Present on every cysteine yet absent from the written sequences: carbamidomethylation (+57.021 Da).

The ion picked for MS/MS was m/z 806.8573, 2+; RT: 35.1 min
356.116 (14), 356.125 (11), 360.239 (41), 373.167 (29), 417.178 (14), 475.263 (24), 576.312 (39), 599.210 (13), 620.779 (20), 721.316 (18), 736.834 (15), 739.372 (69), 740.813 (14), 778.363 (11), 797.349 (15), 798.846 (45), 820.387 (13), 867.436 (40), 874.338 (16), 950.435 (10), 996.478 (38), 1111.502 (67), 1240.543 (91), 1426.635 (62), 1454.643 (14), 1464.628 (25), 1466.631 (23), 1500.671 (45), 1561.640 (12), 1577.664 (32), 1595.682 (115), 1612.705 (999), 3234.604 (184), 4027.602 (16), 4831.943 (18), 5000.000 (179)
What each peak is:
y3: 360.239
b2: 373.167
y4: 475.263
y5: 576.312
y10^2+: 620.779
y6: 739.372
y7: 867.436
b6: 874.338
y8: 996.478
y9: 1111.502
y10: 1240.543
y11: 1426.635
p: 1612.705
Top hit: WWEDEQYTDGRK
Est. probability: 99%
Mods: none
Molecular formula: C72H97N19O24
Precursor error: +2.9 ppm
Explained intensity: 64%
Cleavages seen: 9 of 11
Precursor neutral mass: 1611.700 Da

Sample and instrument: organism=Adineta vaga. Sample conditions: material: whole animal soluble protein extract. Proteolytic enzyme: trypsin. The instrument in this experiment was timsTOF Pro.